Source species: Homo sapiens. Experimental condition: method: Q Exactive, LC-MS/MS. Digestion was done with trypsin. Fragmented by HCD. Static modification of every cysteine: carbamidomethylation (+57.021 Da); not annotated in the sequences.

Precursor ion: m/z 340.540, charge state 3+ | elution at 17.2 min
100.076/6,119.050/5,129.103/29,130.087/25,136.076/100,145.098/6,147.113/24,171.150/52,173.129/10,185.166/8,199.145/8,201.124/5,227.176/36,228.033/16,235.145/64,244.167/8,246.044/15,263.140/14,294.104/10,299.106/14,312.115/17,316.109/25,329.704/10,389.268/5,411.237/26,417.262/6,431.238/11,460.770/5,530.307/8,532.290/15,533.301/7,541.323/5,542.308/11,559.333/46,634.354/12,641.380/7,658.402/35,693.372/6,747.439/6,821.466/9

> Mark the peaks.
147.113 [y1 +K] | 559.333 [y5] | 658.402 [y6 +V] | 329.704 [y6++] | 821.466 [y7 +Y] | 411.237 [y7++] | 460.770 [y8++ +V] | 199.145 [b2 +VV] | 129.103 [y1-H2O] | 130.087 [y1-NH3] | 201.124 [y2-NH3] | 542.308 [y5-NH3] | 641.380 [y6-NH3] | 171.150 [a2] | 235.145 [internal VY-CO] | 263.140 [internal VY] | 136.076 [imm. Y]

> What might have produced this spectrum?
  VVYVARNAK 99%

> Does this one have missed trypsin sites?
missed=1; after R6.

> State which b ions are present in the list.
b2.

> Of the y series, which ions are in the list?
y1, y5, y6, y7 and y8.

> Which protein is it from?
Sulfotransferase 1A1 (SULT1A1, P50225), residues 125 to 133; number of other genes with the same peptide: 1.